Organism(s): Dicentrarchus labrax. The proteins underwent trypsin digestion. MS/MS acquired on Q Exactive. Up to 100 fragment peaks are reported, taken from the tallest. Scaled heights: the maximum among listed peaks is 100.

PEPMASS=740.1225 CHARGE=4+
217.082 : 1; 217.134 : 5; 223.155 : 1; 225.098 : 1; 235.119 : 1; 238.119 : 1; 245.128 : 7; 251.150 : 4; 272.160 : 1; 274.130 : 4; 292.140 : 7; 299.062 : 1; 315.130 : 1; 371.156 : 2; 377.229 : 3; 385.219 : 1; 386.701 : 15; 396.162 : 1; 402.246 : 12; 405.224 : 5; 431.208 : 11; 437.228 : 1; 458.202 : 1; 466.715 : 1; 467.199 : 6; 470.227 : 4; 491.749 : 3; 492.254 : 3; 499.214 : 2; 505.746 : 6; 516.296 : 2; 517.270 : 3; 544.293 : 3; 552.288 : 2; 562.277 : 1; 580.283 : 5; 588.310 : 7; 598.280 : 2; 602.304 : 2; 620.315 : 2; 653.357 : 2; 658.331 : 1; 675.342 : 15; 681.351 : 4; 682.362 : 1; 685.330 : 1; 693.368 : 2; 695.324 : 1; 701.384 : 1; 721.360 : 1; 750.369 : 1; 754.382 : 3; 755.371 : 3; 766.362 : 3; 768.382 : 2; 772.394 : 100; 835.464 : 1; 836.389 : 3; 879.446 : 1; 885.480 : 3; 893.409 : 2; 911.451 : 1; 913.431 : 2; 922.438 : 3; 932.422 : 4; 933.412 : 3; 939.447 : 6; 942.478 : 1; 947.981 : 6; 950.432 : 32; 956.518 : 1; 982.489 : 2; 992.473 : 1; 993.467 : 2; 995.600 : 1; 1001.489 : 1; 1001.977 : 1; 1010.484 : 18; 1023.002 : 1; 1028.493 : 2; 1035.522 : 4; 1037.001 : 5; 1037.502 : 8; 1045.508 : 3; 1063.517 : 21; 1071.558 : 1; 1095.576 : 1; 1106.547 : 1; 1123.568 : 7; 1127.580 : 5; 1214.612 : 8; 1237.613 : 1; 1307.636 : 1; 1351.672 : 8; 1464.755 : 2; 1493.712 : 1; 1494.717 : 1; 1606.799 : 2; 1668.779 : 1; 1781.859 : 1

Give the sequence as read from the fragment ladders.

Converting the precursor at m/z 740.1225 (4+) to neutral mass gives 2956.461 Da.

With water plus a proton (19.018) as the starting point, the y ladder from the C-terminus reads:
y 402.246: +383.228 = a stretch of undetermined residues
y 517.270: +115.024 = D
y 588.310: +71.040 = A
y 675.342: +87.032 = S
y 772.394: +97.052 = P
y 885.480: +113.086 = L/I
y 956.518: +71.038 = A
y 1127.580: +171.062 = a gap consistent with G + N
y 1214.612: +87.032 = S
y 1351.672: +137.060 = H
y 1464.755: +113.083 = L/I
Remaining mass between the last y ion and MH+: 1492.71 = a stretch of undetermined residues

Beginning at a proton (1.007), read the b ions from the N-terminus:
b 292.140: +291.133 = a gap consistent with Q + Y
b 405.224: +113.084 = L/I
b 492.254: +87.030 = S
b 620.315: +128.061 = Q
b 721.360: +101.045 = T
b 836.389: +115.029 = D
b 893.409: +57.020 = G
b 950.432: +57.023 = G
b 1063.517: +113.085 = L/I
b 1307.636: +244.119 = a gap consistent with F + P, or L/I + M
b 1493.712: +186.076 = W
b 1606.799: +113.087 = L/I

These singly charged ions give only part of the sequence: <291.133>LSQTDGGL<244.119>WLHS<171.062>ALPSAD<383.228>. Leu and Ile weigh the same, so both are written L.

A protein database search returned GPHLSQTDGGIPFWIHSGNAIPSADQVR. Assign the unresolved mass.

The gap of 291.133 is GPH, calculated 291.133.
The gap of 244.119 is PF, calculated 244.121.
The gap of 171.062 is GN, calculated 171.064.
The gap of 383.228 is QVR, calculated 383.228.
The whole peptide comes to 2956.458 Da, against 2956.461 measured.

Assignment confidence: secure, 99%
Annotated peaks: 217.082 [internal TD], 217.134 [internal PF-CO], 223.155 [internal HL-CO], 225.098 [internal HS], 235.119 [internal PH], 245.128 [internal PF], 251.150 [internal HL], 274.130 [b3-H2O], 292.140 [b3], 315.130 [internal ADQ], 371.156 [internal PSAD], 377.229 [a4], 385.219 [y3-NH3], 386.701 [y7^2+], 396.162 [internal HSGN], 402.246 [y3], 405.224 [b4], 431.208 [internal PFW], 437.228 [internal WIH], 466.715 [b10-H2O^2+], 492.254 [b5], 499.214 [internal PSADQ], 517.270 [y4], 544.293 [internal IPFW], 588.310 [y5], 598.280 [internal PSADQV], 602.304 [b6-H2O], 620.315 [b6], 675.342 [y6], 681.351 [internal PFWIH], 693.368 [a7], 721.360 [b7], 754.382 [y7-H2O], 755.371 [y7-NH3], 768.382 [internal PFWIHS], 772.394 [y7], 836.389 [b8], 885.480 [y8], 893.409 [b9], 922.438 [a10], 932.422 [b10-H2O], 933.412 [b10-NH3], 947.981 [y17^2+], 950.432 [b10], 956.518 [y9], 992.473 [b19-H2O^2+], 1001.489 [b19^2+], 1028.493 [b20-NH3^2+], 1035.522 [a11], 1037.001 [b20^2+], 1037.502 [b20^2+ isotope], 1045.508 [b11-H2O], 1063.517 [b11], 1127.580 [y11], 1214.612 [y12], 1307.636 [b13], 1351.672 [y13], 1464.755 [y14], 1493.712 [b14], 1494.717 [b14 isotope], 1606.799 [b15]